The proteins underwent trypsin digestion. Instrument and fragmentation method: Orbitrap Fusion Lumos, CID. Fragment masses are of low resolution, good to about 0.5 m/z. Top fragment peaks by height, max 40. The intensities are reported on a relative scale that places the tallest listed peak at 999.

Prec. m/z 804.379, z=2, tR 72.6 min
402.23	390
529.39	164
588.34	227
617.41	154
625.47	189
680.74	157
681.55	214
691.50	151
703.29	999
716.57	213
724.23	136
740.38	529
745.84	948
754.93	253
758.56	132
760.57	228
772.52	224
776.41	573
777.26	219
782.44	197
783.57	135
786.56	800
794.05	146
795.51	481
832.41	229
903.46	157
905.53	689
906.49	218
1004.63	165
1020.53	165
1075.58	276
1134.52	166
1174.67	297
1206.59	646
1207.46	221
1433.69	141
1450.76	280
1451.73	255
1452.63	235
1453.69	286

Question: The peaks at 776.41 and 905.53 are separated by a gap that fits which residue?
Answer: The separation is 129.12, consistent with glutamate (E) at residue mass 129.04.

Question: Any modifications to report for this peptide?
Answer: Yes, the following: a TMT 6/10/11-plex tag on the N-terminus.

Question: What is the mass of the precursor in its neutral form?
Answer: It is 1606.743 Da, since (m/z − 1.00728) × 2 gives that value.

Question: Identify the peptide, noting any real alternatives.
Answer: (tmt)-GDGEDEATAVMGAR (99%)

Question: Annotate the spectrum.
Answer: 776.41 [y8] | 905.53 [y9 +E] | 1020.53 [y10 +D] | 1206.59 [y12 +GE] | 402.23 [b2 +(tmt)-GD] | 588.34 [b4 +GE] | 703.29 [b5 +D] | 832.41 [b6 +E] | 903.46 [b7 +A] | 1004.63 [b8 +T] | 1075.58 [b9 +A] | 1174.67 [b10 +V] | 1433.69 [b13 +MGA] | 795.51 [prec-H2O++] | 777.26 [y8 iso1] | 906.49 [y9 iso1] | 1207.46 [y12 iso1]

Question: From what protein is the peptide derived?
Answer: Reticulon-1 (Rtn1, Q8K0T0), residues 26 to 39.